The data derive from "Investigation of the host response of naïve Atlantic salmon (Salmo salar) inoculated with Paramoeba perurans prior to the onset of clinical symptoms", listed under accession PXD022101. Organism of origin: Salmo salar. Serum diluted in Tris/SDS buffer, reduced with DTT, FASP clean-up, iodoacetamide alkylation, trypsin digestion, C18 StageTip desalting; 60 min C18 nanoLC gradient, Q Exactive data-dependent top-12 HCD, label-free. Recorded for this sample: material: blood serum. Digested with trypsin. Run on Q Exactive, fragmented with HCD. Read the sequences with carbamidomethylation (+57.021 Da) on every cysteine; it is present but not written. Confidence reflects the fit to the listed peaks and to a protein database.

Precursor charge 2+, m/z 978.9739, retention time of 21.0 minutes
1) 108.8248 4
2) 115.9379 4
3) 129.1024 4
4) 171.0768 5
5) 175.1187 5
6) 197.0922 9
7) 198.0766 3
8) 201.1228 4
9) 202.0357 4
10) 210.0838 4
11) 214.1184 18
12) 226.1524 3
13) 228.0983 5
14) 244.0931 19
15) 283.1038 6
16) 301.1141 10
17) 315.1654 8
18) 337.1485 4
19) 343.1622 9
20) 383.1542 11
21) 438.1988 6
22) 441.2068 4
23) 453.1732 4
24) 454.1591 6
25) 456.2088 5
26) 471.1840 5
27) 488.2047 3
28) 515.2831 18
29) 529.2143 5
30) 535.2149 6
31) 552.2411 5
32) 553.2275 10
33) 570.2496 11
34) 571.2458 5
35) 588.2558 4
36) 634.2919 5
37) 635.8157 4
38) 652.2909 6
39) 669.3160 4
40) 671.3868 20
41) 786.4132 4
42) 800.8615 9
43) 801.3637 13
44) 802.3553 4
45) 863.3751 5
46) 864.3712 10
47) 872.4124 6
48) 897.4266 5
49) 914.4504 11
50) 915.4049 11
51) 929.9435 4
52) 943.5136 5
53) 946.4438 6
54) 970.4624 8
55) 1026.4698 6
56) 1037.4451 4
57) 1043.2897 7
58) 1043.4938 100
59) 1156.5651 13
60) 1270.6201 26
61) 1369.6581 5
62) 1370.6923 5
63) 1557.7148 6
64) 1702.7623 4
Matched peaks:
* 129.1024 = y1-H2O
* 197.0922 = b2-NH3
* 201.1228 = int. TV
* 214.1184 = b2
* 244.0931 = int. NE
* 283.1038 = int. NEG-H2O
* 301.1141 = int. NEG
* 315.1654 = a3
* 343.1622 = b3
* 383.1542 = b4-NH3
* 515.2831 = y5
* 570.2496 = b6-H2O
* 571.2458 = b6-NH3
* 588.2558 = b6
* 635.8157 = y11²⁺
* 669.3160 = b7-H2O
* 671.3868 = y6
* 786.4132 = y7
* 801.3637 = b8
* 872.4124 = y16²⁺
* 897.4266 = b9-NH3
* 914.4504 = b9
* 946.4438 = y8
* 970.4624 = precursor-NH3²⁺
* 1026.4698 = y9-NH3
* 1043.4938 = y9
* 1156.5651 = y10
* 1270.6201 = y11
Assignment: VNEGSTVNLPCDRPPSSK (firm, 99%)
Mods: only the fixed ones
Mass error: -2.0 ppm
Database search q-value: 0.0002
Protein's organism: Salmo salar
Order taken from the database: V1-N2, G4-T6, P14-K18